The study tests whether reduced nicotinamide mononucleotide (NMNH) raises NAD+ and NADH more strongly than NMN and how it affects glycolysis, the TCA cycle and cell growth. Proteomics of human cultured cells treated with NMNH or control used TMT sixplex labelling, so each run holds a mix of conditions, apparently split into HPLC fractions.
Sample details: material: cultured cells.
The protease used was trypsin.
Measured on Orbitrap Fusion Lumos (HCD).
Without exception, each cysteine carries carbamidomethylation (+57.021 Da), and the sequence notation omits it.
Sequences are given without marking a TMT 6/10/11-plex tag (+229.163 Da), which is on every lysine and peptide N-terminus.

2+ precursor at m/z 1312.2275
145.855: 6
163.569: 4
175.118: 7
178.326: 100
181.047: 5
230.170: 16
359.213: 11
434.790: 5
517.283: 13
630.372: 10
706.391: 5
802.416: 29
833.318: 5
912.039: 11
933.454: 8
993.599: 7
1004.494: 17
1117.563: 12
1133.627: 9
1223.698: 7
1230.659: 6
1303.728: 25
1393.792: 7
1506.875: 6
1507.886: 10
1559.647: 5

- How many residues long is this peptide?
  Number of residues: 20.

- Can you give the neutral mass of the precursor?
  In daltons, 2622.440, from (m/z − 1.00728) × 2.

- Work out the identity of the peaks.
  y1 +R 175.118
y6 993.599
y8 +TE 1223.698
y10 +GI 1393.792
y11 +L 1506.875
b1 +E 359.213
b3 +GT 517.283
b4 +I 630.372
b6 +GD 802.416
b7 +M 933.454
b8 +A 1004.494
b9 +I 1117.563
b10 +L 1230.659
precursor-NH3²⁺ 1303.728
intact tag 230.170
y11 13C 1507.886

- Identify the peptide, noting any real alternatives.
  EGTIGDMAILGITESFQVKR (0.99)

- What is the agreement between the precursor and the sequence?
  That is an error of -2.0 ppm, since the calculated m/z is 1312.2301.